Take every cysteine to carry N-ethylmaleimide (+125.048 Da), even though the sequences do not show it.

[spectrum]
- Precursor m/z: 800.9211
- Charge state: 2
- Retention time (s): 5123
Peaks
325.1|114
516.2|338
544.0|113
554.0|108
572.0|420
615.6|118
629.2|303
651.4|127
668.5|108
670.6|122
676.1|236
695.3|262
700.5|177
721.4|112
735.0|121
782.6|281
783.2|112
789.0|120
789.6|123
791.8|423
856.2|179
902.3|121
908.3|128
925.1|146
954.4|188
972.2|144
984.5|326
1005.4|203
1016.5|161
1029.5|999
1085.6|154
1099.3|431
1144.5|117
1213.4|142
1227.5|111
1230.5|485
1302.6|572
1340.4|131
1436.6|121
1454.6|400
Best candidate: EAAVMDGANILQQIK
Estimated probability: 99%
Alternatives: none close
Precursor error: -0.9 ppm
Explained intensity: 41%
Bonds covered: 8 of 14
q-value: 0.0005
Order taken from the database: E1-V4, G7-A8, N9-I10, Q13-I14
Annotated peaks: y4 = 516.2, y11++ = 615.6, y5 = 629.2, precursor-H2O++ = 791.8, y7 = 856.2, b10-H2O = 954.4, b10 = 972.2, y9 = 984.5, b11 = 1085.6, y10 = 1099.3, b12 = 1213.4, y11 = 1230.5, b14-H2O = 1436.6, b14 = 1454.6

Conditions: The proteins had been digested by trypsin. MS instrument: Orbitrap Fusion Lumos | fragmentation: CID. Expect fragment mass errors of up to 0.5 m/z.